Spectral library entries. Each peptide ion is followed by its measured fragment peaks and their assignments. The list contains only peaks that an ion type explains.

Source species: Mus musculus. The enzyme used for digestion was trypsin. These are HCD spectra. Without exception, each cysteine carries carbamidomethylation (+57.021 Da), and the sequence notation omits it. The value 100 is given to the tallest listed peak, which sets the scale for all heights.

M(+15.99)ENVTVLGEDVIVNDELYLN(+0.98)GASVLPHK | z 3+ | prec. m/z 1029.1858
923.49:100 = y9
381.22:69 = y3
1199.64:53 = y11
1036.58:52 = y10
277.09:35 = b2
1670.84:34 = y15
808.47:32 = y8
391.13:30 = b3
490.19:27 = b4
1769.93:27 = y16
672.30:25 = b6-H2O
494.31:22 = y4
803.39:21 = b7
690.31:21 = b6
462.20:19 = a4
1312.73:18 = y12
573.23:15 = b5-H2O
1104.49:15 = b10
359.12:14 = internal NDE
1441.74:13 = y13
673.29:13 = b6-NH3
1203.55:12 = b11
ID confidence: firm